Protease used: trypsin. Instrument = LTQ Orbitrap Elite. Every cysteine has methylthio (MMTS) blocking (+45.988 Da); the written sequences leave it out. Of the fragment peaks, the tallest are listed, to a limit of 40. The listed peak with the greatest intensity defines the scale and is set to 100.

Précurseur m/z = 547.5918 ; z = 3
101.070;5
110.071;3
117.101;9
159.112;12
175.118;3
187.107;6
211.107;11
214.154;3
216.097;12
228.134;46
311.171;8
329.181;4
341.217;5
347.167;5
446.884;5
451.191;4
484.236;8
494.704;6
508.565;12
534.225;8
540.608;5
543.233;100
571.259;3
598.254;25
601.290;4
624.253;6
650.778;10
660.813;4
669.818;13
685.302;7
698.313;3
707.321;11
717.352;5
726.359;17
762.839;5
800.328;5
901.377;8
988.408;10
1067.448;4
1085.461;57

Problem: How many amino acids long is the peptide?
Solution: Residue count: 15.

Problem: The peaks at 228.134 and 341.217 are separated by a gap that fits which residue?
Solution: The gap amounts to 113.083; the matching residue is leucine or isoleucine (L/I) at residue mass 113.084.

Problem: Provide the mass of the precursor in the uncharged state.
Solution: That works out to 1639.754 Da: (m/z − 1.00728) × 3.

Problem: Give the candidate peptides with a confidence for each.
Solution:
- VQISQPSTDNSHGDR [0.99]

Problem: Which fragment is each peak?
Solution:
imm Q	101.070
imm H	110.071
y_1	175.118
b_2-NH3	211.107
int. SQ	216.097
b_2	228.134
int. QIS-H2O	311.171
int. QIS	329.181
b_3	341.217
y_3	347.167
y_8²⁺	451.191
y_9²⁺	494.704
y_10-H2O²⁺	534.225
y_10²⁺	543.233
y_5	571.259
y_11-H2O²⁺	598.254
y_12²⁺	650.778
y_6	685.302
y_13-H2O²⁺	698.313
y_13²⁺	707.321
y_14-NH3²⁺	762.839
y_7	800.328
y_8	901.377
y_9	988.408
y_10-H2O	1067.448
y_10	1085.461

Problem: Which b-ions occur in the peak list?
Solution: b2 and b3.